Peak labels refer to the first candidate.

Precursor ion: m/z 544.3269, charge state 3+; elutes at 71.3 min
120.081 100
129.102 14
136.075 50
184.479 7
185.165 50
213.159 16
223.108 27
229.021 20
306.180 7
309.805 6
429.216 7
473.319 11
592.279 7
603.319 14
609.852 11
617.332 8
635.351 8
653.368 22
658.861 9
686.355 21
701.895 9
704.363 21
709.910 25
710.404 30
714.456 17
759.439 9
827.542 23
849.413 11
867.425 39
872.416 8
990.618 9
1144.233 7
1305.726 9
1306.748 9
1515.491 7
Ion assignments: a2 = 185.165; imm(Y) = 136.075; y12 2+ = 709.910; y7 = 827.542; y11 2+ = 653.368; y6 = 714.456; b2 = 213.159; y1-H2O = 129.102; y10 2+ = 609.852; y4 = 473.319; y13 2+ = 759.439; y11 = 1305.726; y8 = 990.618
Proposed sequence: IVLSNNYLQIRGIK
Estimated confidence: 99%
Modified residues: none | Chemical formula: C74H127N21O20 | Calculated mass: 1629.9566 Da | Precursor mass error: +1.4 ppm | Explained intensity: 41% | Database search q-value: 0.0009 | Species: Homo sapiens

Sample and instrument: The origin of the sample is Homo sapiens. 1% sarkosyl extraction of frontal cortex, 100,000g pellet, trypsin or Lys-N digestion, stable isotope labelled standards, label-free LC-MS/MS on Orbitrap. The sample: material: frontal cortex; clinical group: Alzheimer's disease. Proteins were subjected to digestion with Lys-N. For these measurements the instrument was Orbitrap Eclipse and fragmentation was done by HCD.